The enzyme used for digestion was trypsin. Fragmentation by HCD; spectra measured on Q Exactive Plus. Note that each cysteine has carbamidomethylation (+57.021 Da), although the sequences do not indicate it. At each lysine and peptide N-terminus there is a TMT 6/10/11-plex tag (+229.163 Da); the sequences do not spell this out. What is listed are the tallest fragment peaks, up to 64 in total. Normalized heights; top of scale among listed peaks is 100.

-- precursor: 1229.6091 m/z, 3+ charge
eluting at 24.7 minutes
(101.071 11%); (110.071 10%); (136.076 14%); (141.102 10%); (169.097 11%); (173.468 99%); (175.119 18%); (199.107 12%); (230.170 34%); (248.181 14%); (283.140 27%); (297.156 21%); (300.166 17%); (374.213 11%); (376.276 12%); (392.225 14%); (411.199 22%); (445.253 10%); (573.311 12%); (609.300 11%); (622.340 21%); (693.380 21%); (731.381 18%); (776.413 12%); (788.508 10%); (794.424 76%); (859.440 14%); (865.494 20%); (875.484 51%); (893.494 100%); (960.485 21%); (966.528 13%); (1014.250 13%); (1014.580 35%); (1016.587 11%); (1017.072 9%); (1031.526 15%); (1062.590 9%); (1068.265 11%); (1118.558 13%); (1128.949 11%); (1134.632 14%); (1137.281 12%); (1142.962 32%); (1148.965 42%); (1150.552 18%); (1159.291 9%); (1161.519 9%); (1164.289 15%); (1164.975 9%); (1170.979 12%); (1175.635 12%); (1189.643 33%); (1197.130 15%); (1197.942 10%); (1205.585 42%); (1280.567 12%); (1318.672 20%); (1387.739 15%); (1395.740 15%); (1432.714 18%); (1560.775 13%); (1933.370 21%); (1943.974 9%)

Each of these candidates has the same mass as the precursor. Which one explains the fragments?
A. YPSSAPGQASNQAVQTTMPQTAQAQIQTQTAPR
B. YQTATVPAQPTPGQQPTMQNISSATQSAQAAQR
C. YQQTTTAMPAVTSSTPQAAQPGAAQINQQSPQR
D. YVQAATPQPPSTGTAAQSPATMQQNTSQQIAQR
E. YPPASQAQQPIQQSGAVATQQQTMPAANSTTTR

It is B, YQTATVPAQPTPGQQPTMQNISSATQSAQAAQR. The number of matched b and y ions is 1 for A, 20 for B, 1 for C, 3 for D and 2 for E.

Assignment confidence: probable
Explained peaks:
imm. Q: 101.071
imm. Y: 136.076
int PA-CO: 141.102
int PA: 169.097
y1: 175.119
int PT: 199.107
whole tag: 230.170
int PGQ: 283.140
int PAQ: 297.156
y3: 374.213
int PGQQ: 411.199
y4: 445.253
y5: 573.311
int PTPGQQ: 609.300
b3: 622.340
b4: 693.380
y7: 731.381
b5-H2O: 776.413
b5: 794.424
y8: 859.440
a6: 865.494
b6-H2O: 875.484
b6: 893.494
y9: 960.485
y10: 1031.526
y11: 1118.558
y22++: 1150.552
b9: 1189.643
y12: 1205.585
y13: 1318.672
b11: 1387.739
y14: 1432.714
y15: 1560.775